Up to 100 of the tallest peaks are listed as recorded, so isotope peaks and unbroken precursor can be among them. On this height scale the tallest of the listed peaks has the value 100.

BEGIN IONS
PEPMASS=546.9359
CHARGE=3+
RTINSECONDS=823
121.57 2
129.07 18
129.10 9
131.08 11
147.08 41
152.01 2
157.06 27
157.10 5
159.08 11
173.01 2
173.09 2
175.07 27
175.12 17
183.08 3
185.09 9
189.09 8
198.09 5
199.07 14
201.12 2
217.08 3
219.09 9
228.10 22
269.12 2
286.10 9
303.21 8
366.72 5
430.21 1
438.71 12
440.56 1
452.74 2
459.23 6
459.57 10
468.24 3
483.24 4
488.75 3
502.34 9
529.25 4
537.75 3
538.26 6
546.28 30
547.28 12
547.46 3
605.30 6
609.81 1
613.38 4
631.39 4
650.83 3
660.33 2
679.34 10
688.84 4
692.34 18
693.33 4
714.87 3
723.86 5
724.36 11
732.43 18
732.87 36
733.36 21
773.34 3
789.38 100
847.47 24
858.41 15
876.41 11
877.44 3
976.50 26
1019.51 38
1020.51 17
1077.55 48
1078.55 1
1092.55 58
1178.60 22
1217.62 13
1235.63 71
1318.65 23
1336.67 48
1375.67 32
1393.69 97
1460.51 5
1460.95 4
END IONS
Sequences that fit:
- SSAGTGTTEDTEAKKR	99%
PTMs: none; Theoretical neutral mass: 1637.7857 Da; Precursor error: +0.1 ppm; Bond coverage: 13 of 15; From protein: SAP domain-containing ribonucleoprotein (SARNP, P82979); Stretches of unproven order: A13-K14
Labelled peaks: y1 +R 175.12 | y2 +K 303.21 | y4 +AK 502.34 | y5 +E 631.39 | y6 +T 732.43 | y6 2+ 366.72 | y7 +D 847.47 | y8 +E 976.50 | y8 2+ 488.75 | y9 +T 1077.55 | y10 +T 1178.60 | y11 +G 1235.63 | y12 +T 1336.67 | y13 +G 1393.69 | y14 2+ +A 732.87 | b2 +SS 175.07 | y5-H2O 613.38 | y11-H2O 1217.62 | y12-H2O 1318.65 | y12-NH3 2+ 660.33 | y13-H2O 1375.67 | y13-NH3 2+ 688.84 | y14-H2O 2+ 723.86 | y14-NH3 2+ 724.36 | b2-H2O 157.06 | b3-H2O 228.10 | a2 147.08 | internal AG 129.07 | internal SA-CO 131.08 | internal SA 159.08 | internal DT-CO 189.09 | internal DT-H2O 199.07 | internal DT 217.08 | y9 M+1 1078.55

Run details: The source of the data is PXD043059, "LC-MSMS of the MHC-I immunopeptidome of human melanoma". The material is from Homo sapiens. Conditions of this sample: extract: MHC class I immunoprecipitated peptides. The samples were not digested with a protease. MS/MS acquired on orbitrap.